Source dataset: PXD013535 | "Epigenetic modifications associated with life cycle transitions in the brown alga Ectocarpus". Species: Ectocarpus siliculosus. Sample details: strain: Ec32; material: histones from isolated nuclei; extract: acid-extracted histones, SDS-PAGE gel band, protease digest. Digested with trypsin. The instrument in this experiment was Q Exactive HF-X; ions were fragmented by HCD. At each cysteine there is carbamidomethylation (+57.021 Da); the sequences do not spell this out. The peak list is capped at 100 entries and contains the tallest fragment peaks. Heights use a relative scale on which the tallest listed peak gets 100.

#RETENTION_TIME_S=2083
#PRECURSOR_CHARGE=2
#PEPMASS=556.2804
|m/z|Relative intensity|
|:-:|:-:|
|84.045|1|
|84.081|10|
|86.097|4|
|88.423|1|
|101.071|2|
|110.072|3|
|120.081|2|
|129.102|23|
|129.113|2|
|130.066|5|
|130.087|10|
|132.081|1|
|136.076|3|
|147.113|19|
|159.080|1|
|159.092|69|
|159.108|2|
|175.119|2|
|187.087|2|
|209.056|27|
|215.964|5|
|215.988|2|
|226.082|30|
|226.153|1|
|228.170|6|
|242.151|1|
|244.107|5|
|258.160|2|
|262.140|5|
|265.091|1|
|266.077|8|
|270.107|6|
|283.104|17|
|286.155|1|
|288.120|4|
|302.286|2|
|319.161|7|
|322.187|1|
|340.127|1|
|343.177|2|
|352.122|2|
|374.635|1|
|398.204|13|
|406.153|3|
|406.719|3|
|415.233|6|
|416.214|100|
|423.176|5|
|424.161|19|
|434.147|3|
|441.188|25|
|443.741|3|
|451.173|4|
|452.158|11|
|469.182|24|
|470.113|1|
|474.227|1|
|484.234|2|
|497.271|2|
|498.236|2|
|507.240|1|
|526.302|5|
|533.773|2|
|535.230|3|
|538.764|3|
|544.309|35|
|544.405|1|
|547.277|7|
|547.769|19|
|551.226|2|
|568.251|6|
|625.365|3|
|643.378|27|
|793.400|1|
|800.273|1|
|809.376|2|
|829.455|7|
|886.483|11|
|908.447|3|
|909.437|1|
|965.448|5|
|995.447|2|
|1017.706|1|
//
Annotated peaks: 147.113 y1+ +K | 262.140 y2+ +D | 319.161 y3+ +G | 416.214 y4+ +P | 544.309 y5+ +K | 643.378 y6+ +V | 829.455 y7+ +W | 415.233 y7++ | 886.483 y8+ +G | 443.741 y8++ | 226.082 b2+ +[Gln->pyro-Glu]-QN | 283.104 b3+ +G | 469.182 b4+ +W | 568.251 b5+ +V | 793.400 b7+ +KP | 965.448 b9+ +GD | 129.102 y1-H2O+ | 130.087 y1-NH3+ | 398.204 y4-H2O+ | 526.302 y5-H2O+ | 625.365 y6-H2O+ | 406.719 y7-NH3++ | 209.056 b2-NH3+ | 265.091 b3-H2O+ | 266.077 b3-NH3+ | 451.173 b4-H2O+ | 452.158 b4-NH3+ | 551.226 b5-NH3+ | 474.227 b9-H2O++ | 84.045 a1+ | 441.188 a4+ | 547.277 p-H2O++ | 547.769 p-NH3++ | 226.153 internal-KP | 228.170 internal-VK | 244.107 internal-GW | 258.160 internal-WV-CO | 270.107 internal-PGD | 286.155 internal-WV | 343.177 internal-GWV | 84.081 imm(K-NH3) | 101.071 imm(Q) | 159.092 imm(W)
Suggested sequence: [Gln->pyro-Glu]-QNGWVKPGDK - almost certain
Monoisotopic mass: 1110.5458 Da; Mass error: +0.4 ppm; Bonds covered: 8 of 9; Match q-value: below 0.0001; Protein match: Pyruvate kinase (Esi_0349_0012, D7FYR2); Protein positions: 471-480; Protein's organism: Ectocarpus siliculosus